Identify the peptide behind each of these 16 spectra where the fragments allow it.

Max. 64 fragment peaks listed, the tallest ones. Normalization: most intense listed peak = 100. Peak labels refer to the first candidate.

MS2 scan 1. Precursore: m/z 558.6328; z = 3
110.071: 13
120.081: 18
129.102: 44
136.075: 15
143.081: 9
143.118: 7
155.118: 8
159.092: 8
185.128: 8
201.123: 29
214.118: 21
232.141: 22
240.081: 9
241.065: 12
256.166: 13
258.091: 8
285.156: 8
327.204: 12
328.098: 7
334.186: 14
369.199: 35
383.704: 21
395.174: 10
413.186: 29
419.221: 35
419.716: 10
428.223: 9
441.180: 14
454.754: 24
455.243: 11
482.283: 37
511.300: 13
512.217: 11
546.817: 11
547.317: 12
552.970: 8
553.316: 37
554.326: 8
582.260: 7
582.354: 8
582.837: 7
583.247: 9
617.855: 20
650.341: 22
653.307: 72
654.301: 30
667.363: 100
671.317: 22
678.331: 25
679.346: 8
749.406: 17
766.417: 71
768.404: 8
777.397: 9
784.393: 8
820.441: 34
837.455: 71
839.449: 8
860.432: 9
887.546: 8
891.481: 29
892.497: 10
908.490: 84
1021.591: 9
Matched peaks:
  667.363 y6
  653.307 b7
  482.283 y4
  553.316 y5
  369.199 y3
  820.441 y8-NH3
  891.481 y9-NH3
  454.754 y9²⁺
  650.341 y6-NH3
  232.141 y2
  214.118 int(VN)
  617.855 y13²⁺
  749.406 y7-NH3
  334.186 y6²⁺
  110.071 imm(H)
  511.300 y10²⁺
  256.166 int(IAA)
  547.317 y11²⁺ isotope
  327.204 int(IAAA)
  546.817 y11²⁺
  143.081 int(AA)
  240.081 b2-H2O
  1021.591 y10
  285.156 int(AVN)
  185.128 int(IA)
  258.091 b2
Sequences that fit:
- C[Carbamidomethyl]PS[Dehydrated]IAAAIAAVNALHGR, 0.85
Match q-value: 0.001; Taxon: Homo sapiens

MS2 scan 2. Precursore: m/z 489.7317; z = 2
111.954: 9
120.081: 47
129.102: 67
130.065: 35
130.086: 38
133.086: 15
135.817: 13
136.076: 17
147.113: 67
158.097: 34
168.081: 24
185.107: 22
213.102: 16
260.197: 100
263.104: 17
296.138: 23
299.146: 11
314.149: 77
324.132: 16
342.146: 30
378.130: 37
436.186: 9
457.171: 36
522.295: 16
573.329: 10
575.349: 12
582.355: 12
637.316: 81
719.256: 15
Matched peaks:
  260.197 y2
  637.316 y5
  314.149 a2
  147.113 y1
  129.102 y1-H2O
  120.081 imm(F)
  130.086 y1-NH3
  378.130 int(DFD)
  457.171 b3
  342.146 b2
  263.104 int(DF)
  324.132 b2-H2O
  522.295 y4
  719.256 b5
Sequences that fit:
- [Delta:H(2)C(2)]-EWDFDLK, 0.85
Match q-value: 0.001; Taxon: Homo sapiens

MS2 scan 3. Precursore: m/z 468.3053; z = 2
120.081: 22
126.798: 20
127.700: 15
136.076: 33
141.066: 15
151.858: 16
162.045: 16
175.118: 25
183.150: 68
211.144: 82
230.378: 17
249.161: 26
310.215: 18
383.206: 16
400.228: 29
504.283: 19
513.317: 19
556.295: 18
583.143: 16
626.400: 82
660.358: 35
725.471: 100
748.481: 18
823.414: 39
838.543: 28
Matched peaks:
  725.471 y6
  211.144 b2
  626.400 y5
  183.150 a2
  400.228 y3
  838.543 y7
  175.118 y1
  513.317 y4
  310.215 b3
  383.206 y3-NH3
Sequences that fit:
- PLVILPQR, 0.99
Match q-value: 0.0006; Taxon: Homo sapiens

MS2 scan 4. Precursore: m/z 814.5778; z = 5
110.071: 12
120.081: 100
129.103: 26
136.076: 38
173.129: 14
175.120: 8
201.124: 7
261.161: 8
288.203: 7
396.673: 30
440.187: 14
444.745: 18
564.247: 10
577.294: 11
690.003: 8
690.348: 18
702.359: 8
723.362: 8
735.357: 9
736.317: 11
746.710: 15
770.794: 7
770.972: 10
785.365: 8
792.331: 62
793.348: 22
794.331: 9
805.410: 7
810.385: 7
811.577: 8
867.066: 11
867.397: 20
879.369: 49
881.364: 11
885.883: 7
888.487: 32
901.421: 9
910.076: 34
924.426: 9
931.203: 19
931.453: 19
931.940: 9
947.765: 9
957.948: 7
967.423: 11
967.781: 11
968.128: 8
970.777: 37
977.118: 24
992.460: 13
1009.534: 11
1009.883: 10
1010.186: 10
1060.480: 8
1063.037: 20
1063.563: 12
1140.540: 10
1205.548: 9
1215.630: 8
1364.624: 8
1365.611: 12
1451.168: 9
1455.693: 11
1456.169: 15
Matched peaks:
  120.081 imm(F)
  792.331 y6
  879.369 y7
  136.076 imm(Y)
  910.076 b24³⁺
  396.673 y6²⁺
  793.348 b14²⁺
  867.397 b23³⁺ isotope
  1456.169 b26-NH3²⁺
  173.129 int(LS-CO)
  440.187 y7²⁺
  992.460 y8
  110.071 imm(H)
  736.317 b12²⁺
  867.066 b23³⁺
  564.247 y4
  1140.540 y19-H2O²⁺
  947.765 b25³⁺
  1364.624 b24²⁺
  261.161 int(FI)
  175.120 y1
  201.124 int(LS)
Sequences that fit:
- FSNFIHEEHQSN[Deamidated]GGALVLHAYMDELSFLSPMEMER with an M+2 precursor, 0.70
- FSN[Deamidated]FIHEEHQSNGGALVLHAYMDELSFLSPMEMER with an M+2 precursor, 0.15
Taxon: Homo sapiens

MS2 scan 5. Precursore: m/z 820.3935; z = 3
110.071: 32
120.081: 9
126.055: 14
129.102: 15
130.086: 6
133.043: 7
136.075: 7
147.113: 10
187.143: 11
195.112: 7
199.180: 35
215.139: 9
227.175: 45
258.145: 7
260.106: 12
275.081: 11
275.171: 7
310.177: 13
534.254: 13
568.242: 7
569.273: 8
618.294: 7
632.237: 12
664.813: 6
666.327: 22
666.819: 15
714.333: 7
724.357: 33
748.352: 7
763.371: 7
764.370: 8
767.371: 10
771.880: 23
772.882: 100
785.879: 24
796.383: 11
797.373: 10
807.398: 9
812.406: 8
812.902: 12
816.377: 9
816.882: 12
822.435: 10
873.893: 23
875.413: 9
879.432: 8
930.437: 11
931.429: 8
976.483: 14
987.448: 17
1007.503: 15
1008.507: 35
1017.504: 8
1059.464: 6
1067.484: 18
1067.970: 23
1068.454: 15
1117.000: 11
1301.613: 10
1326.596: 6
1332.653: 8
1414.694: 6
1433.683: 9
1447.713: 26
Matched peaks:
  227.175 b2
  199.180 a2
  110.071 imm(H)
  873.893 y16²⁺
  987.448 y18²⁺
  129.102 y1-H2O
  534.254 y5
  816.882 y15²⁺ isotope
  796.383 y7
  930.437 y17²⁺
  1117.000 y20²⁺
  147.113 y1
  1301.613 y12
  816.377 y15²⁺
  275.171 y2
  133.043 imm(C(cam))
  258.145 y2-NH3
  136.075 imm(Y)
  130.086 y1-NH3
  1414.694 y13
Sequences that fit:
- LLVC[Carbamidomethyl]NIDGC[Carbamidomethyl]LTN[Ammonia-loss]GHIYVSGDQK, 0.70

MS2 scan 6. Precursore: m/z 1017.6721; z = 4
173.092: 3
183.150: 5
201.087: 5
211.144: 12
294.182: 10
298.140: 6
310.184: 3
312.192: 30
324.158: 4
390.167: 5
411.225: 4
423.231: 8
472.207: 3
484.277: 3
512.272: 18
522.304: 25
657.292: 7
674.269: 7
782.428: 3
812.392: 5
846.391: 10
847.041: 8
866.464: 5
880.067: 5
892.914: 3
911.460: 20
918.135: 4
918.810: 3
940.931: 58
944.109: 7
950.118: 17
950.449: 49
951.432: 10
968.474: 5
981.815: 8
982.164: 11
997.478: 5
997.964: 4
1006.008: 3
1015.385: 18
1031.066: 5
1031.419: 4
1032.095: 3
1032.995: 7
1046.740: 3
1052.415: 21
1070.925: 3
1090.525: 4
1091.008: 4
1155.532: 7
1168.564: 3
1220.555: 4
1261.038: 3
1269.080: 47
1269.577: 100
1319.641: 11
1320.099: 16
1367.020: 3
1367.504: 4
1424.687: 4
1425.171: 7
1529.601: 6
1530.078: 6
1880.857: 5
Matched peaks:
  522.304 b5
  1052.415 y27³⁺
  911.460 b8
  1015.385 y9
  423.231 b4
  1529.601 y26²⁺
  782.428 b7
  1367.020 y23²⁺
  310.184 b6²⁺
Sequences that fit:
- HSVVVPYEPPEVGSDC[Carbamidomethyl]TTIHYNYMC[Carbamidomethyl]N[Deamidated]SSC[Carbamidomethyl]M[Oxidation]GGMNR with an M+2 precursor, 0.25
- HSVVVPYEPPEVGSDC[Carbamidomethyl]TTIHYN[Deamidated]YMC[Carbamidomethyl]NSSC[Carbamidomethyl]M[Oxidation]GGMNR with an M+2 precursor, 0.15

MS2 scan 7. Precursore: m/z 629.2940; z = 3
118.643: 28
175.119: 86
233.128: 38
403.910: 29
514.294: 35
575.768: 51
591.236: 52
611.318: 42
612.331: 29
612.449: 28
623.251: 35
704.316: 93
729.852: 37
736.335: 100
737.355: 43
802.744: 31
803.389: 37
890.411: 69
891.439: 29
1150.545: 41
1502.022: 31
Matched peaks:
  736.335 b6
  704.316 y6
  175.119 y1
  890.411 y8
  591.236 y5
  575.768 y10²⁺
  1150.545 y10
  803.389 y7
  623.251 b5
Sequences that fit:
- PHSDWIPYSVLDDEGR, 0.90
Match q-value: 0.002; Taxon: Homo sapiens

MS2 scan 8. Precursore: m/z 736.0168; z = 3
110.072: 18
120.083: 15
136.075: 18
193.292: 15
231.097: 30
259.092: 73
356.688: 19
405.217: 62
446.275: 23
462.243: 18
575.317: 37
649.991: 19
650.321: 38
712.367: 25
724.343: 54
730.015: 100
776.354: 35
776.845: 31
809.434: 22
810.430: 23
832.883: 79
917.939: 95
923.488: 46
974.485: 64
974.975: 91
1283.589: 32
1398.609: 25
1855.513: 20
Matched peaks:
  730.015 parent-H2O³⁺
  917.939 y16²⁺
  832.883 y14²⁺
  259.092 b2
  974.485 y17²⁺
  405.217 y7²⁺
  923.488 y8
  650.321 y17³⁺ isotope
  575.317 y5
  776.354 y13²⁺
  1283.589 b11
  231.097 a2
  712.367 y6
  446.275 y4
  810.430 y7 isotope
  809.434 y7
  649.991 y17³⁺
  356.688 y6²⁺
  110.072 imm(H)
  136.075 imm(Y)
  462.243 y8²⁺
Sequences that fit:
- EELGLIEQAYDNPHEALSR, carrying a sodium ion in place of a proton (+21.982 Da) at an undetermined site, 0.90
Taxon: Homo sapiens

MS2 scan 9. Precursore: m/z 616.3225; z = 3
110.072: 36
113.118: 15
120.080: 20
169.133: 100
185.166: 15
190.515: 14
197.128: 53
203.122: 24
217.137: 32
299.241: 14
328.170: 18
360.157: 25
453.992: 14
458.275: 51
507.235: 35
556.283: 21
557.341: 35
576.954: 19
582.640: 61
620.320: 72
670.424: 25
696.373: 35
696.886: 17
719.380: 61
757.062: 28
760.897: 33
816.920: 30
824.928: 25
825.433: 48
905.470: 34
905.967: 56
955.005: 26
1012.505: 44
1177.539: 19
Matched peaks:
  582.640 y16³⁺
  458.275 y4
  825.433 y15²⁺ isotope
  696.373 y13²⁺
  557.341 y5
  760.897 y14²⁺
  670.424 y6
  824.928 y15²⁺
  1177.539 b11
Sequences that fit:
- TPQEAITDGLEIVVSPR with a sodium ion in place of a proton (+21.982 Da) (unlocalised), 0.40

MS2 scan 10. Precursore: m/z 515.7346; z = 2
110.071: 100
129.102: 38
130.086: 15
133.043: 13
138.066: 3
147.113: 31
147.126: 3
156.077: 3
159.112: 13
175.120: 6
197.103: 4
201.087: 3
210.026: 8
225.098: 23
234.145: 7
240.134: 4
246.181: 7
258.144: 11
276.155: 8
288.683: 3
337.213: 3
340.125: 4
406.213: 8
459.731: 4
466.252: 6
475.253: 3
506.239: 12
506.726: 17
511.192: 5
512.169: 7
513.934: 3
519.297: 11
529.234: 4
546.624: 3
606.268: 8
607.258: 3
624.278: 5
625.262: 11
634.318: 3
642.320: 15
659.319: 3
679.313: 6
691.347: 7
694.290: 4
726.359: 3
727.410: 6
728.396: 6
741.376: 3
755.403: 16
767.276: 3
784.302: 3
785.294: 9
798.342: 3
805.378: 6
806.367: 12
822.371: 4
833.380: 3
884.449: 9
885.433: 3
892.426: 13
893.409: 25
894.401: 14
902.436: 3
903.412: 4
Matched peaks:
  110.071 imm(H)
  129.102 y1-H2O
  147.113 y1
  893.409 y8
  225.098 b2
  506.726 parent-H2O²⁺
  130.086 y1-NH3
  133.043 imm(C(cam))
  806.367 y7
  625.262 b6
  519.297 y4
  785.294 b7
  406.213 y3
  246.181 y2
  512.169 b5
  691.347 y6
  197.103 a2
  340.125 b3
  767.276 b7-H2O
  607.258 b6-H2O
  634.318 y5
Sequences that fit:
- HSDGN[Deamidated]LC[Carbamidomethyl]VK, 0.99
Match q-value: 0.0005; Taxon: Homo sapiens

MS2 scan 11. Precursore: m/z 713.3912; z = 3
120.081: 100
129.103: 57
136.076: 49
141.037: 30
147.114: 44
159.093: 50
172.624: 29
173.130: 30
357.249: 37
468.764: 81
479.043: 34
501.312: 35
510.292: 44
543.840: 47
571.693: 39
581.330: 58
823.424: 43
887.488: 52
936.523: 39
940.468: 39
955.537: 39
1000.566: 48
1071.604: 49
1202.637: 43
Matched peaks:
  581.330 b5
  129.103 y1-H2O
  887.488 y8
  1071.604 y10
  1000.566 y9
  510.292 b4
  147.114 y1
  823.424 b7
  1202.637 y11
  936.523 b8
  357.249 y3
Sequences that fit:
- [Delta:H(2)C(2)]-ILQEAQNLMALTNVDTPLK, 0.85
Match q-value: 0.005; Taxon: Homo sapiens

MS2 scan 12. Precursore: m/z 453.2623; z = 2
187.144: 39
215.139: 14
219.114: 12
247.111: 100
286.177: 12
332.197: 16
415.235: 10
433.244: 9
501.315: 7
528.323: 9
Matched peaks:
  247.111 y2
  187.144 a2
  332.197 int(IAF)
  215.139 b2
  286.177 b3
  219.114 int(AF)
  415.235 b4-H2O
  528.323 b5-H2O
  433.244 b4
Sequences that fit:
- TIAFLLPM, 0.99
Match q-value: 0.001; Taxon: Homo sapiens

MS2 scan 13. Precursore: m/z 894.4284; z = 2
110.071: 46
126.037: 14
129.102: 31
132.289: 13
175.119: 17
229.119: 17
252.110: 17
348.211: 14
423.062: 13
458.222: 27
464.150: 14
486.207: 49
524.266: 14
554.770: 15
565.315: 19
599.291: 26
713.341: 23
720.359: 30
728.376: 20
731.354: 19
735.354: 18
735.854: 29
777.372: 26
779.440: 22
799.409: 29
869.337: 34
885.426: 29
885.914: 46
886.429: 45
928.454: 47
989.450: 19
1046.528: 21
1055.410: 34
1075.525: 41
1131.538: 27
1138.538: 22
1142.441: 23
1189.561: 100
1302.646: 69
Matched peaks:
  1189.561 y9
  1302.646 y10
  486.207 b5
  928.454 y7
  110.071 imm(H)
  885.914 parent-NH3²⁺
  1075.525 y8
  720.359 y11²⁺
  885.426 parent-H2O²⁺
  799.409 y6
  599.291 b6
  777.372 y13²⁺
  713.341 b7
  728.376 y5
  989.450 b9
  565.315 y4
  252.110 int(GGH)
  175.119 y1
Sequences that fit:
- SFGGHLNFEAYVQYR, 0.99
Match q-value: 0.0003; Taxon: Homo sapiens

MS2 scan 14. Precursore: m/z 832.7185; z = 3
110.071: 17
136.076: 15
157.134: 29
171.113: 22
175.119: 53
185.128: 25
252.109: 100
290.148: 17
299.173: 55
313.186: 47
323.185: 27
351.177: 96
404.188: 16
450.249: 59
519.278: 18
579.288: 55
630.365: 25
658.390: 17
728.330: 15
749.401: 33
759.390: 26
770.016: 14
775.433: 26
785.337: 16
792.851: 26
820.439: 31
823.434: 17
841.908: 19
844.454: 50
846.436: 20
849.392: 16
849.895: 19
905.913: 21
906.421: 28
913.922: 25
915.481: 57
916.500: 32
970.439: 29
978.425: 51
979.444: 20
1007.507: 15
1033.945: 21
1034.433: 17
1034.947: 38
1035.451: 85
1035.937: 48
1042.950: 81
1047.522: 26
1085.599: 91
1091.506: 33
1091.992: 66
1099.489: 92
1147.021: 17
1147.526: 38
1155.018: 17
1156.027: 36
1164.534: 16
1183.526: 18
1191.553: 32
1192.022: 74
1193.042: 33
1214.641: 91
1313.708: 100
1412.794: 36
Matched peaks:
  1099.489 y18²⁺
  1042.950 y17²⁺
  1192.022 y20²⁺
  579.288 y10-H2O²⁺
  299.173 b3
  175.119 y1
  978.425 y16²⁺
  1047.522 y9
  792.851 y13²⁺
  759.390 y6
  913.922 y15²⁺
  630.365 y5
  171.113 b2
  1033.945 y17-H2O²⁺
  846.436 y7
  849.895 y14²⁺ isotope
  1183.526 y20-NH3²⁺
  290.148 y2
  1034.433 y17-NH3²⁺
  1155.018 y19-NH3²⁺
  849.392 y14²⁺
  404.188 y3
  728.330 y12²⁺
Sequences that fit:
- LGQLEEELEEEQSNSELLNDR + a sodium ion in place of a proton (+21.982 Da) (site open), 0.90
Taxon: Homo sapiens

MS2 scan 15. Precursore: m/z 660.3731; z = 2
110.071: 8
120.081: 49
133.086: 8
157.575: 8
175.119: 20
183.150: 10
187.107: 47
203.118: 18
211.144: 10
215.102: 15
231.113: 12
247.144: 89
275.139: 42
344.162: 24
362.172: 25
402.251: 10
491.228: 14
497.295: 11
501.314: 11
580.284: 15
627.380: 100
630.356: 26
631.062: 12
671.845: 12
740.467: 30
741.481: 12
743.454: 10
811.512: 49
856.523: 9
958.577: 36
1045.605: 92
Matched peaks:
  627.380 y5
  1045.605 y9
  247.144 a2
  120.081 imm(F)
  811.512 y7
  275.139 b2
  958.577 y8
  740.467 y6
  362.172 b3
  344.162 b3-H2O
  175.119 y1
  580.284 b5
  491.228 b4-H2O
  211.144 int(IP)
  183.150 int(IP-CO)
Sequences that fit:
- [Delta:H(2)C(2)]-TFSFAIPLIER, 0.85
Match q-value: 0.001; Taxon: Homo sapiens

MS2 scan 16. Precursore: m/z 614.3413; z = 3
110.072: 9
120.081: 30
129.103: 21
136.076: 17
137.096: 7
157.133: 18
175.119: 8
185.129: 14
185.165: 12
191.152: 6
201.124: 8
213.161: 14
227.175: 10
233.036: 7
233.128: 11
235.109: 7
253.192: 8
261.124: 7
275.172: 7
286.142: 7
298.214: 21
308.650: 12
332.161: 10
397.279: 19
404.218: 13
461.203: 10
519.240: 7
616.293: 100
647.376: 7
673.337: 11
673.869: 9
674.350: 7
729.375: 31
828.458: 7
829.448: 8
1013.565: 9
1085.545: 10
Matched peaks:
  616.293 y5
  729.375 y6
  129.103 y1-H2O
  298.214 b3
  397.279 b4
  157.133 a2
  136.076 imm(Y)
  213.161 int(IV)
  185.129 b2
  404.218 y3
  308.650 y5²⁺
  185.165 int(IV-CO)
  673.337 y12²⁺
  233.128 int(PY-CO)
  1085.545 y10
  461.203 int(PYAE)
  332.161 int(PYA)
  227.175 int(LI)
  1013.565 b10
  201.124 y2-NH3
  519.240 y4
  828.458 y7
  286.142 int(EGV)
  235.109 int(YA)
  261.124 int(PY)
Sequences that fit:
- ALIVVPYAEGVIPDE[Carbamidomethyl]AK, 0.55
- ALIVVPYAEGVIPD[Carbamidomethyl]EAK, 0.05

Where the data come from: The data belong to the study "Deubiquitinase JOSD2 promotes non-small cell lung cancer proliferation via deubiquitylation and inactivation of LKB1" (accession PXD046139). Organism of origin: Homo sapiens. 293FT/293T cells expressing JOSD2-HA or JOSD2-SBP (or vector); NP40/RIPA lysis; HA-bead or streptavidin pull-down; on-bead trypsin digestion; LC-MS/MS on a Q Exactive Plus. Sample conditions: material: cell lysate affinity pull-down. The peptides come from proteins digested with trypsin. Which instrument and fragmentation? Q Exactive Plus and HCD.